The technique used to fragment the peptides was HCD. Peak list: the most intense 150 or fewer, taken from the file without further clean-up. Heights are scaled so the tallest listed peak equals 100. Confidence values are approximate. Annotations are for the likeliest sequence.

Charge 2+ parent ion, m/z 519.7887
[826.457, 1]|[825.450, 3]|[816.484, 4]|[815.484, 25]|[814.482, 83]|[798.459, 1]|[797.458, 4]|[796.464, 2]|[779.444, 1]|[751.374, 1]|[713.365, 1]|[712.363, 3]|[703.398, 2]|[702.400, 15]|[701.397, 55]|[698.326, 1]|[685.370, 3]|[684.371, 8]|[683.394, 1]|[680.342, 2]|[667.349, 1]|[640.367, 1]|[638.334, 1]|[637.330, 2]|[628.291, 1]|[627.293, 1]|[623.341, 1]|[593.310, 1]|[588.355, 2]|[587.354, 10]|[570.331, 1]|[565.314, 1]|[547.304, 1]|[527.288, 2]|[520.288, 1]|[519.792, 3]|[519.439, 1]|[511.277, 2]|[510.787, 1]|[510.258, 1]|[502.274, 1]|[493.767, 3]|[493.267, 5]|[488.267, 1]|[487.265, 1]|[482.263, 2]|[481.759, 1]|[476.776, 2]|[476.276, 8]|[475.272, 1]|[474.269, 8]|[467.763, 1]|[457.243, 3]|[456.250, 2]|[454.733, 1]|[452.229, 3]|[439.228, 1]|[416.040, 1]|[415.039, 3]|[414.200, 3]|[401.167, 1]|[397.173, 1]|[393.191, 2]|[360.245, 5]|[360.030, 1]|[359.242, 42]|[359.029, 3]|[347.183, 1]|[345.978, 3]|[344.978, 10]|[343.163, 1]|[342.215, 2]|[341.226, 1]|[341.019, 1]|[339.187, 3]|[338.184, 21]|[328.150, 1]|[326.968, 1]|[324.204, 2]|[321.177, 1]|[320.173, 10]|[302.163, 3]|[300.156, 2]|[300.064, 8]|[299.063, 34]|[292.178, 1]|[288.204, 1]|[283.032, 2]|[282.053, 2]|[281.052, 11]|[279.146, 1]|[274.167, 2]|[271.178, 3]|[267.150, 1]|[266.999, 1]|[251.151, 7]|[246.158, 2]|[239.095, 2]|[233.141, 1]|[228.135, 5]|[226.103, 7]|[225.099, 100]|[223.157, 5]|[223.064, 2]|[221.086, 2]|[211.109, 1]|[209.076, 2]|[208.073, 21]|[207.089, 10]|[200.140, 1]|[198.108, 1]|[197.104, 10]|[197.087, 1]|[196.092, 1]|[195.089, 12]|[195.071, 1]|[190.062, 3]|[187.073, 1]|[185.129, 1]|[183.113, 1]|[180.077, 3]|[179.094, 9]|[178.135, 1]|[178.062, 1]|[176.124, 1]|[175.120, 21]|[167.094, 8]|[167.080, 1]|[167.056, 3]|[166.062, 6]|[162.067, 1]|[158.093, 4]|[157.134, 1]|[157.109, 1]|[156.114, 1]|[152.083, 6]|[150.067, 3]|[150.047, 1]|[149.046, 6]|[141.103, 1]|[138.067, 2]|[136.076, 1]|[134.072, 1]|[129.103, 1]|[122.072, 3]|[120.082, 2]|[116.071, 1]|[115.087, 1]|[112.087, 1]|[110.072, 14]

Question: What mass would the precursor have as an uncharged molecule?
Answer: By the relation M = (m/z − 1.00728) × 2, M is 1037.563 Da.

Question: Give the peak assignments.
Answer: {"175.120": "y1", "288.204": "y2", "359.242": "y3", "474.269": "y4", "587.354": "y5", "701.397": "y6", "814.482": "y7", "476.276": "y8(2+)", "225.099": "b2", "338.184": "b3", "452.229": "b4", "565.314": "b5", "680.342": "b6", "751.374": "b7", "157.109": "y1-H2O", "158.093": "y1-NH3", "271.178": "y2-NH3", "342.215": "y3-NH3", "457.243": "y4-NH3", "570.331": "y5-NH3", "683.394": "y6-H2O", "684.371": "y6-NH3", "796.464": "y7-H2O", "797.458": "y7-NH3", "467.763": "y8-NH3(2+)", "207.089": "b2-H2O", "320.173": "b3-H2O", "547.304": "b5-H2O", "197.104": "a2", "510.787": "prec-H2O(2+)", "511.277": "prec-NH3(2+)", "519.792": "prec(2+)", "157.134": "internal AL-CO", "185.129": "internal AL", "187.073": "internal DA", "200.140": "internal LN-CO", "223.157": "internal HL-CO", "228.135": "internal LN", "251.151": "internal HL", "300.156": "internal LDA", "343.163": "internal NLD", "414.200": "internal NLDA", "456.250": "internal LNLD", "110.072": "imm. H", "112.087": "imm. R-NH3", "176.124": "y1 isotope", "198.108": "a2 isotope", "226.103": "b2 isotope", "321.177": "b3-H2O isotope", "339.187": "b3 isotope", "360.245": "y3 isotope", "475.272": "y4 isotope", "476.776": "y8(2+) isotope", "520.288": "prec(2+) isotope", "588.355": "y5 isotope", "685.370": "y6-NH3 isotope", "702.400": "y6 isotope", "703.398": "y6 2nd isotope", "798.459": "y7-NH3 isotope", "815.484": "y7 isotope", "816.484": "y7 2nd isotope"}

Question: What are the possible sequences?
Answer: SHLNLDALR, probability 99%

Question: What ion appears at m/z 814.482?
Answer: m/z 814.482 is y7: the last 7 residues (LNLDALR), charge 1+.